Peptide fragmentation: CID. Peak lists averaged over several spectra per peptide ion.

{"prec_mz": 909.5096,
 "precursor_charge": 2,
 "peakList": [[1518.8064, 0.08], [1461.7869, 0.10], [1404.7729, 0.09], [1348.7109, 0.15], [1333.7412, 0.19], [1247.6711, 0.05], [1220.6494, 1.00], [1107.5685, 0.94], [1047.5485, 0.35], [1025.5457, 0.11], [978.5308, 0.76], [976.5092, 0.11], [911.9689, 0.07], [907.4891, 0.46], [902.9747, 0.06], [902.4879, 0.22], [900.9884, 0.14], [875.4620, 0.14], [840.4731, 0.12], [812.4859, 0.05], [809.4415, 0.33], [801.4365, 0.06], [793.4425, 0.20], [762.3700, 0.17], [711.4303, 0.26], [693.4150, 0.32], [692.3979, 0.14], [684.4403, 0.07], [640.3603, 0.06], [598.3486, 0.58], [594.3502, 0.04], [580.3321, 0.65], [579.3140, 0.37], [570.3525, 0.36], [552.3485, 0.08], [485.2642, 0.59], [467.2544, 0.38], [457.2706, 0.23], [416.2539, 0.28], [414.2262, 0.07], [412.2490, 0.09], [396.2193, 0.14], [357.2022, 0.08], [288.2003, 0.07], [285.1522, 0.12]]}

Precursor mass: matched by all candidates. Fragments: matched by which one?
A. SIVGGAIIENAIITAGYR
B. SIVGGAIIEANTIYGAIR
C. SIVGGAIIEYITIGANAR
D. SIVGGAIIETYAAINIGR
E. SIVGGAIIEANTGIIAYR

Which one? B, SIVGGAIIEANTIYGAIR. Match counts for b and y ions: 16 for A, 21 for B, 14 for C, 14 for D and 18 for E.

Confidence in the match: near certain
Fragment assignments: y2 (288.2003) | y4 (416.2539) | y5 (579.3140) | y6 (692.3979) | y7 (793.4425) | y8 (907.4891) | y9 (978.5308) | y10 (1107.5685) | y11 (1220.6494) | y12 (1333.7412) | y13 (1404.7729) | y14 (1461.7869) | y15 (1518.8064) | y16++ (809.4415) | b4 (357.2022) | b5 (414.2262) | b6 (485.2642) | b7 (598.3486) | b8 (711.4303) | b9 (840.4731) | b11 (1025.5457) | b5-H2O (396.2193) | b6-H2O (467.2544) | b7-H2O (580.3321) | b8-H2O (693.4150) | a6 (457.2706) | a7 (570.3525) | a9 (812.4859) | precursor-NH3++ (900.9884) | internal VGGA (285.1522)